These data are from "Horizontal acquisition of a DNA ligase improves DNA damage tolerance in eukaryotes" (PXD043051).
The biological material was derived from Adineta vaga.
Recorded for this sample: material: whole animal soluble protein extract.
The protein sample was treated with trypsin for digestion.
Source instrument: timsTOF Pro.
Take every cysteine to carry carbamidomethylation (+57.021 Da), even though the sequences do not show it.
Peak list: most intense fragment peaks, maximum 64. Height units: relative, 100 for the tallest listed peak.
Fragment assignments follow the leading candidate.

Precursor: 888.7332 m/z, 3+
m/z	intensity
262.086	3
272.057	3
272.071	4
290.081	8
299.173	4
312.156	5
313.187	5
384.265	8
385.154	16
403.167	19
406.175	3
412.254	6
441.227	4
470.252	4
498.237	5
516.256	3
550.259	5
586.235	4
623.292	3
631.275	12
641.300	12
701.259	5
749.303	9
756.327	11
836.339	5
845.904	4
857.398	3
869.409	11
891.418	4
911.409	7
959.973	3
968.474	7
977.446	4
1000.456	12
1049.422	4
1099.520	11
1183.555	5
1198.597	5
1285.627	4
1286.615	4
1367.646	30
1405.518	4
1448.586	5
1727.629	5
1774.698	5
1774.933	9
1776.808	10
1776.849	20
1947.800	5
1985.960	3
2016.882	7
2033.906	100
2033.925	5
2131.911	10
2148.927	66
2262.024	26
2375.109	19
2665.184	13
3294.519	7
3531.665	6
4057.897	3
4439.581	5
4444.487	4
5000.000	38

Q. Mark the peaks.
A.
- 441.227: y3 +HER
- 641.300: y5 +EA
- 756.327: y6 +D
- 869.409: y7 +L
- 1000.456: y8 +M
- 1099.520: y9 +V
- 550.259: y9^2
- 1198.597: y10 +V
- 1285.627: y11 +S
- 845.904: y14^2 +NQY
- 911.409: y15^2 +M
- 2033.906: y17 +PD
- 2148.927: y18 +D
- 2262.024: y19 +I
- 2375.109: y20 +L
- 290.081: b2 +EC
- 403.167: b3 +L
- 516.256: b4 +I
- 631.275: b5 +D
- 623.292: y5-H2O
- 2016.882: y17-NH3
- 2131.911: y18-NH3
- 272.071: b2-H2O
- 385.154: b3-H2O
- 498.237: b4-H2O
- 1448.586: b12-H2O
- 262.086: a2
- 406.175: int NQY

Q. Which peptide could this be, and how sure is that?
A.
1. ECLIDPDMNQYSVVMLDEAHER (very high, 99%)

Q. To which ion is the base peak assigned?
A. It is y17 at m/z 2033.906: the last 17 residues (PDMNQYSVVMLDEAHER), charge 1+.

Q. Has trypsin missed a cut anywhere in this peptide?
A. None.

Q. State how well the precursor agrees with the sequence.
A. +4.2 ppm, based on a calculated m/z of 888.7295.